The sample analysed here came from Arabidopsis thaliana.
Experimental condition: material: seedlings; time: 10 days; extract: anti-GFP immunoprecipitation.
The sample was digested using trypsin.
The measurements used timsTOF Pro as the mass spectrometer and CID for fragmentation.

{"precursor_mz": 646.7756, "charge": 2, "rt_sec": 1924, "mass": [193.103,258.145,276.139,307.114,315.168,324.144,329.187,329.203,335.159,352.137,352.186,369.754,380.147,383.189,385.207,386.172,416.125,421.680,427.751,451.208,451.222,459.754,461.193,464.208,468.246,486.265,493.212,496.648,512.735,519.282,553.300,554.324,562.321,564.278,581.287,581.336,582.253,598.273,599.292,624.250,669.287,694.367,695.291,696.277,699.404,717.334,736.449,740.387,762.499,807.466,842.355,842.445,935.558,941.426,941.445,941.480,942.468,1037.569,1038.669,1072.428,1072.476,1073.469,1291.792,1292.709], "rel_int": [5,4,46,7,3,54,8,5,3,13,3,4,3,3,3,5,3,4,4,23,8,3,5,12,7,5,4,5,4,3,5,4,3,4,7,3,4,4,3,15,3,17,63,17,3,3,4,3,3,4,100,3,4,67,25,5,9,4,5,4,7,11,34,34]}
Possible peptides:
1. [Carbamidomethyl]-YMVFAC[Carbamidomethyl]SDSR 75%
Measured neutral mass: 1291.537 Da
Fragment annotation: y7 842.355; y8 941.426; y6 695.291; a2 324.144; b3 451.208; y5 624.250; b2 352.137; y4 464.208; y9 1072.476; b4 598.273; y7^2+ 421.680